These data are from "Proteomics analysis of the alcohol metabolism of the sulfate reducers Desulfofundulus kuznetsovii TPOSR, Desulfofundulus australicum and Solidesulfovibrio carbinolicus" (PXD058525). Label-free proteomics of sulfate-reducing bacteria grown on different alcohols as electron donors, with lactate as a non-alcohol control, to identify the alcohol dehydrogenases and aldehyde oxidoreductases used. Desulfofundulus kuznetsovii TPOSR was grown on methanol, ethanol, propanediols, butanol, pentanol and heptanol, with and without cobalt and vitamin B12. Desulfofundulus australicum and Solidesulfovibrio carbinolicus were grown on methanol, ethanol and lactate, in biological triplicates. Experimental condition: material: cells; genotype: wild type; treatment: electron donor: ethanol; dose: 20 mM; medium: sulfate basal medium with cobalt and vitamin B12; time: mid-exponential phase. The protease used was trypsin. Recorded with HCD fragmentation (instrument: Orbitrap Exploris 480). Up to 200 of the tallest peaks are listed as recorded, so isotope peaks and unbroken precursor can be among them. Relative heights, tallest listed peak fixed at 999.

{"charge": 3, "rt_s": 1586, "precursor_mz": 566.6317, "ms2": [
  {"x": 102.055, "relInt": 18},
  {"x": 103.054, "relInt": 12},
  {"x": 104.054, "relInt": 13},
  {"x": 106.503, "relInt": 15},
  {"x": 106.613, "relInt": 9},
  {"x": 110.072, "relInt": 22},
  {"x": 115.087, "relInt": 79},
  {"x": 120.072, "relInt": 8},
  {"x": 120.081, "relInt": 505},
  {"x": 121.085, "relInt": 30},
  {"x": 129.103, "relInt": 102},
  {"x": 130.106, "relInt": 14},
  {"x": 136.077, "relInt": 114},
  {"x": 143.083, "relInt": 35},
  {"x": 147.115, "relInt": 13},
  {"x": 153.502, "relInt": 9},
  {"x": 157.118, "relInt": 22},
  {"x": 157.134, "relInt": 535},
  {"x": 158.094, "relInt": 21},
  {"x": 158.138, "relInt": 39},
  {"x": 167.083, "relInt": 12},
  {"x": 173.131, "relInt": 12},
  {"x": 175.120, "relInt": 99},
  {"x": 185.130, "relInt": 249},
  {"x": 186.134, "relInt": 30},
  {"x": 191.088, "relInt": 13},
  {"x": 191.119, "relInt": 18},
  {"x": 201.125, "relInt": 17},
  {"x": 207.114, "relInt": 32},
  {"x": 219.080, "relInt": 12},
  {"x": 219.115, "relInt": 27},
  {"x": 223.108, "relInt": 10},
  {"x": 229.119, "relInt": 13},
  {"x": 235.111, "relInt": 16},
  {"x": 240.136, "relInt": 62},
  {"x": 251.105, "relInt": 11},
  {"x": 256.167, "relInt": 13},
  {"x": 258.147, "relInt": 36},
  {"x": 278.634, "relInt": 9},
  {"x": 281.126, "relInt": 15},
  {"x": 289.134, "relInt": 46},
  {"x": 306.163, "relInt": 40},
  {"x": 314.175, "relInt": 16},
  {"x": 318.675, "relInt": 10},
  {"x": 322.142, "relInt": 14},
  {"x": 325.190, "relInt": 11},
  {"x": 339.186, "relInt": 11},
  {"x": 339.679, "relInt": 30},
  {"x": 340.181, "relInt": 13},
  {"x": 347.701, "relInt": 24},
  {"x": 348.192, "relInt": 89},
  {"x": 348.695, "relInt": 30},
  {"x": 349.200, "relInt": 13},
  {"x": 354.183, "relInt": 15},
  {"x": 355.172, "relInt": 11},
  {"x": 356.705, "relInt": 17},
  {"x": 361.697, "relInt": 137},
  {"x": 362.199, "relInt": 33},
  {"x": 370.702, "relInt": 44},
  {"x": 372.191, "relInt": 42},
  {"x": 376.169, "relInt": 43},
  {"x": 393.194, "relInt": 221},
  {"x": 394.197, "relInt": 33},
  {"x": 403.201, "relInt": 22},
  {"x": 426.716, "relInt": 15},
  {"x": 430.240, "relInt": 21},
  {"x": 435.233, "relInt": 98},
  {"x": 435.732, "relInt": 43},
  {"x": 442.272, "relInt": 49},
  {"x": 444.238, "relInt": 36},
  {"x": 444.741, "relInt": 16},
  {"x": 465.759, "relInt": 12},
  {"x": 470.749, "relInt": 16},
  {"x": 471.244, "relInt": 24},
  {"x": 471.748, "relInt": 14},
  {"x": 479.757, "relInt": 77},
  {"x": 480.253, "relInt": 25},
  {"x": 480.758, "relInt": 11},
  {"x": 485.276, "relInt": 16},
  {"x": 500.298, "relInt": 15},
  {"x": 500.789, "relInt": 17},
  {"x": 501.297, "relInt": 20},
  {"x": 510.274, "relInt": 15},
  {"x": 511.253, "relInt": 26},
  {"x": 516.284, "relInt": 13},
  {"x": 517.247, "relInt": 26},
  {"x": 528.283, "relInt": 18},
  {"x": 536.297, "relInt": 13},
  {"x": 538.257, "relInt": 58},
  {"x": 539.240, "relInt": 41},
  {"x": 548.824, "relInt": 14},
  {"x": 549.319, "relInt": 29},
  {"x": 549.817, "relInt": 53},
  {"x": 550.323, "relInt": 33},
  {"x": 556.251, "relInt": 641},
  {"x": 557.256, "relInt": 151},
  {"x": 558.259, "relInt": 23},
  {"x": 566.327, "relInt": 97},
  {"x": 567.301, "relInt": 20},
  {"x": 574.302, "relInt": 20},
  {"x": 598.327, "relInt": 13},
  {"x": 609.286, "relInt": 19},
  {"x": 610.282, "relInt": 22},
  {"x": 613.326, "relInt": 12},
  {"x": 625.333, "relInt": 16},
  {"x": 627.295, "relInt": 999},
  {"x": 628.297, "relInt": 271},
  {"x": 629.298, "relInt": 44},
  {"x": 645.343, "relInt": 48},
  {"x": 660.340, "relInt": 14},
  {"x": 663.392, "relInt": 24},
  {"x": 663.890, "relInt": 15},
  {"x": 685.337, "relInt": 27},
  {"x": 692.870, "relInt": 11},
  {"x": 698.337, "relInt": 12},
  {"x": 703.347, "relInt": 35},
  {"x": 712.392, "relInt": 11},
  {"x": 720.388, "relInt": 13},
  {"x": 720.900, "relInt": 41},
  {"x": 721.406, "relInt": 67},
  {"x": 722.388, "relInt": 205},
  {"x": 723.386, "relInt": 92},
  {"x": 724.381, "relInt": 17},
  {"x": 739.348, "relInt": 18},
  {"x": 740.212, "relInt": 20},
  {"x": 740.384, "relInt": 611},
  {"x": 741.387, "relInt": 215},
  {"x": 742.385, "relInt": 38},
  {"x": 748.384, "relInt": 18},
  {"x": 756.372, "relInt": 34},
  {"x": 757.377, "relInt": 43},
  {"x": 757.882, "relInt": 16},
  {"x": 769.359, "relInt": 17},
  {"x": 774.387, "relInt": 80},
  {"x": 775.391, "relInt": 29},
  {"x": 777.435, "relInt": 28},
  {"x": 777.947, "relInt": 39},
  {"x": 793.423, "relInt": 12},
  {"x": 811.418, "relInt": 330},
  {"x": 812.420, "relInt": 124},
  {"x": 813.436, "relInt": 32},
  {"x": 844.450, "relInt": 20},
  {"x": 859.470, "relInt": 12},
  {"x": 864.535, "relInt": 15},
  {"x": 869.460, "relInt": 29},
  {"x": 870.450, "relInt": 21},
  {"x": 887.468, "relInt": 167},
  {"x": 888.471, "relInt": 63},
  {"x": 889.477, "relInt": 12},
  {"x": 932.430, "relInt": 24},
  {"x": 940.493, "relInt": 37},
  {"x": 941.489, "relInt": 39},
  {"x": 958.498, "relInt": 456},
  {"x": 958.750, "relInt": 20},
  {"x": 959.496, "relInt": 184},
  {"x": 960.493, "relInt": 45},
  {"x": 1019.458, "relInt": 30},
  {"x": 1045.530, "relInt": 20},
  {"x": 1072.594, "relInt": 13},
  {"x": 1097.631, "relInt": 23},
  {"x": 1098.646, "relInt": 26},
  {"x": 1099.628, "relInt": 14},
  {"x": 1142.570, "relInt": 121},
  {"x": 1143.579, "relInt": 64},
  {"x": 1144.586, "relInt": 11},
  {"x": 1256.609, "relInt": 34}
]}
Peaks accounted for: 175.12 (y1 +R) | 306.16 (y2 +M) | 393.19 (y3 +S) | 556.25 (y4 +Y) | 278.63 (y4(2+)) | 627.30 (y5 +A) | 811.42 (y7 +AL) | 1045.53 (y9 +SF) | 1142.57 (y10 +P) | 1256.61 (y11 +N) | 692.87 (y12(2+) +K) | 757.38 (y13(2+) +E) | 185.13 (b2 +AI) | 314.18 (b3 +E) | 442.27 (b4 +K) | 740.38 (b7 +NPS) | 370.70 (b7(2+)) | 887.47 (b8 +F) | 444.24 (b8(2+)) | 958.50 (b9 +A) | 479.76 (b9(2+)) | 536.30 (b10(2+) +L) | 158.09 (y1-NH3) | 289.13 (y2-NH3) | 376.17 (y3-NH3) | 538.26 (y4-H2O) | 539.24 (y4-NH3) | 609.29 (y5-H2O) | 793.42 (y7-H2O) | 748.38 (y13-H2O(2+)) | 318.68 (b6-NH3(2+)) | 722.39 (b7-H2O) | 361.70 (b7-H2O(2+)) | 869.46 (b8-H2O) | 870.45 (b8-NH3) | 435.23 (b8-H2O(2+)) | 940.49 (b9-H2O) | 941.49 (b9-NH3) | 470.75 (b9-H2O(2+)) | 471.24 (b9-NH3(2+)) | 157.13 (a2) | 859.47 (a8) | 191.09 (SM-CO internal) | 191.12 (FA-CO internal) | 207.11 (SF-CO internal) | 219.08 (SM internal) | 219.12 (FA internal) | 223.11 (YS-CO internal) | 235.11 (SF internal) | 240.14 (EK-H2O internal) | 251.11 (YS internal) | 256.17 (ALA internal) | 258.15 (EK internal) | 322.14 (AYS internal) | 348.19 (LAY internal) | 372.19 (EKN internal) | 403.20 (PSFA internal) | 485.28 (IEKN internal) | 516.28 (PSFAL internal) | 102.06 (immonium E) | 104.05 (immonium M) | 120.08 (immonium F) | 136.08 (immonium Y) | 121.09 (immonium F 13C) | 158.14 (a2 13C) | 186.13 (b2 13C) | 362.20 (b7-H2O(2+) 13C) | 394.20 (y3 13C) | 435.73 (b8-H2O(2+) 13C) | 444.74 (b8(2+) 13C) | 471.75 (b9-NH3(2+) 13C) | 557.26 (y4 13C) | 558.26 (y4 13C2) | 628.30 (y5 13C) | 629.30 (y5 13C2) | 723.39 (b7-H2O 13C) | 741.39 (b7 13C) | 742.39 (b7 13C2) | 757.88 (y13(2+) 13C) | 812.42 (y7 13C) | 888.47 (b8 13C) | 889.48 (b8 13C2) | 959.50 (b9 13C) | 960.49 (b9 13C2) | 1143.58 (y10 13C) | 1144.59 (y10 13C2)
Best candidate: AIEKNPSFALAYSMR
Estimated probability: 0.99
Other possibilities: -
Chemical formula: C76H120N20O22S
Calculated mass: 1696.8607 Da
Mass error: +7.4 ppm
Share of listed intensity explained: 81%
Cleavages seen: 13 of 14
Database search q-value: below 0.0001
Neutral mass: 1696.873 Da
Order taken from the database: A1-I2